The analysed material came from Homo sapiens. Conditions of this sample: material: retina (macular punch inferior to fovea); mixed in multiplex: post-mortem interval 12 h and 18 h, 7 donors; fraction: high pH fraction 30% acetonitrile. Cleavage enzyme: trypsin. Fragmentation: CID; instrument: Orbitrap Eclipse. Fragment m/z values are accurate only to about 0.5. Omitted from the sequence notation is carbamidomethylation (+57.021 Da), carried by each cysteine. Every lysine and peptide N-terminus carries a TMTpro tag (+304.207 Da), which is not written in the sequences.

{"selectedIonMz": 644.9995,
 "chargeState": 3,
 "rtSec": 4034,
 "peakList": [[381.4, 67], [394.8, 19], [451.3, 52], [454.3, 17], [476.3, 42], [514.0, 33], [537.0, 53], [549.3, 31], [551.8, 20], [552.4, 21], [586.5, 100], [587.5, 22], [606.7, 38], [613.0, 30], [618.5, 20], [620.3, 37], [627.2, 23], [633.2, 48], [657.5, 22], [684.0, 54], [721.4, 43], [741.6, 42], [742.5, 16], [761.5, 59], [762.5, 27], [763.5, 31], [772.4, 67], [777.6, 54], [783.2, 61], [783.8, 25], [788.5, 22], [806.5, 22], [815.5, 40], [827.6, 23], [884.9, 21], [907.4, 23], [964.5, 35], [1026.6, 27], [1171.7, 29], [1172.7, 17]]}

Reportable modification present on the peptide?
None.

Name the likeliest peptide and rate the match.
IVTSTYGWTANMER - 99%

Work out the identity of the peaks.
* 549.3 = y4
* 620.3 = y5
* 721.4 = y6
* 907.4 = y7
* 454.3 = y7^2+
* 964.5 = y8
* 618.5 = b3
* 806.5 = b5
* 1026.6 = b7
* 514.0 = b7^2+
* 606.7 = b8^2+
* 657.5 = b9^2+
* 815.5 = b12^2+
* 788.5 = b5-18
* 684.0 = b10-18^2+

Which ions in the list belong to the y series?
y4, y5, y6, y7 and y8.

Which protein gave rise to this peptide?
Heat shock protein HSP 90-alpha (HSP90AA1, P07900), residues 599 to 612; the same sequence is also encoded elsewhere (other genes: 1).

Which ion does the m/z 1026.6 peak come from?
The peak at m/z 1026.6 is assigned to b7, which represents the first 7 residues (IVTSTYG), charge 1+.

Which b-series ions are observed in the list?
b3, b5, b7, b8, b9 and b12.